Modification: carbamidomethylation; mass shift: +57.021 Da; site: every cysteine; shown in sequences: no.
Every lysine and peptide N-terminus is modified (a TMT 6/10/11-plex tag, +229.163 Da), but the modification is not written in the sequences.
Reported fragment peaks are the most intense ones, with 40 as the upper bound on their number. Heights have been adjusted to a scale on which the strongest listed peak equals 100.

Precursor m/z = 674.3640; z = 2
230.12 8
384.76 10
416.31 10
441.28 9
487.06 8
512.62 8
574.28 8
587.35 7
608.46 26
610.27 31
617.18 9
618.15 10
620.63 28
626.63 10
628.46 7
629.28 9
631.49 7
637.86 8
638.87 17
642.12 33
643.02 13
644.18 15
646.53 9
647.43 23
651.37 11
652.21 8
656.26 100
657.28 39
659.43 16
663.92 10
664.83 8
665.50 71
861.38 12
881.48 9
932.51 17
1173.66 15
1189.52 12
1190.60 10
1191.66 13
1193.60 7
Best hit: SVASGHLYER, very strong
Modified residues: only the fixed ones | Error: -0.8 ppm | Explained intensity: 26% | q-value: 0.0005 | Peptide ends: one end was not made by the enzyme | Order taken from the database: S1-V2, Y8-E9
Fragment matches: y7+ 861.38, y8+ 932.51, b2+ 416.31, b4+ 574.28, b5+ 631.49, b6++ 384.76, b7+ 881.48, b7++ 441.28, b9+ 1173.66, b9++ 587.35, precursor-H2O++ 665.50

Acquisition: The biological material was derived from Rattus norvegicus. Sample details: strain: Han Wistar (RjHan:WI); time: 12 weeks on diet; diet: CDAA and CSAA animals mixed in one TMT plex. Digestion protease: trypsin. Acquisition details: instrument Orbitrap Fusion Lumos, fragmentation CID. Fragments were measured at unit resolution, so match them within 0.5 m/z.